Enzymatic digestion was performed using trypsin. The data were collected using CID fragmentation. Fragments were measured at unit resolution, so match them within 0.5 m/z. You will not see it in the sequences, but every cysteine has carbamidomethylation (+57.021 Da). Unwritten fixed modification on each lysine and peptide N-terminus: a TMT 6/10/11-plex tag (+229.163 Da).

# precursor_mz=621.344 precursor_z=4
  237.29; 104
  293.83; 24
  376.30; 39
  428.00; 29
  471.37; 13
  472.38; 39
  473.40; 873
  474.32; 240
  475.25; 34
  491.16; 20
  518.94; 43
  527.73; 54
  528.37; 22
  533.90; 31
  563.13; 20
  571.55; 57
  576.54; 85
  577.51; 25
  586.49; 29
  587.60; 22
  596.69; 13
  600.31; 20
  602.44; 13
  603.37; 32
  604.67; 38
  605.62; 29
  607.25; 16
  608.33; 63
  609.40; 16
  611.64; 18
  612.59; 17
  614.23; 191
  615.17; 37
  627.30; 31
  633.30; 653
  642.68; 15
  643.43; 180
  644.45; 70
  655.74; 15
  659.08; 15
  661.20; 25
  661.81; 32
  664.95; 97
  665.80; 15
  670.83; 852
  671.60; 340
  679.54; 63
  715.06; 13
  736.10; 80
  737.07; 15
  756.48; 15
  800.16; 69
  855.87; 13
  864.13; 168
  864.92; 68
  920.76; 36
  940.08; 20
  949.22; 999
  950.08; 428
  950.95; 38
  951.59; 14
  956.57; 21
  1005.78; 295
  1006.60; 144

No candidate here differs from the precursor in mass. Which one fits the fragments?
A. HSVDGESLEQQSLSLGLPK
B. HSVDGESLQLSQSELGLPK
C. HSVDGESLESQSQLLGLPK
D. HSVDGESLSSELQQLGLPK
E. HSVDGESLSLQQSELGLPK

The answer is D.

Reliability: very strong
Annotation:
237.29	y2(2+)
293.83	y3(2+)
376.30	y1
473.40	y2
474.32	y2 M+1
571.55	b9(2+)
586.49	y3
643.43	y4
644.45	y4 M+1
679.54	b11(2+)
736.10	b12(2+)
800.16	b13(2+)
864.13	b14(2+)
920.76	b15(2+)
949.22	b16(2+)
1005.78	b17(2+)